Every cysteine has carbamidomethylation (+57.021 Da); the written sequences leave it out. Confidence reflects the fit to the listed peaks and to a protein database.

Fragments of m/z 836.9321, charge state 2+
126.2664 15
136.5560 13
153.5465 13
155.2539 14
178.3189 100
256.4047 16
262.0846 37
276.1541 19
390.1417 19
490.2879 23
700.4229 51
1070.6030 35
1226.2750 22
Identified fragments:
m/z 700.4229: y6
m/z 262.0846: b2
m/z 1070.6030: y9
m/z 490.2879: y4
m/z 276.1541: y2
m/z 390.1417: b3
Best candidate: NM(+15.99)QNVEQLPLTLEK
Match probability: 90%
Competing matches: nothing close
PTMs: oxidation on M2; Formula: C71H121N19O25S; Error: -0.3 ppm; Explained intensity: 49%; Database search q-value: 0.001; From protein: Proteasome subunit beta (psmb1.S, Q7ZYL1); Order not shown by the fragments: N1-M2, N4-V5, E6-L8, P9-L10, T11-L12, E13-K14

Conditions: Source species: Xenopus laevis. The sample: material: egg extract replicating chromatin; fraction: band 10. The proteins were cleaved with trypsin. The peptides were measured on Orbitrap Fusion Lumos.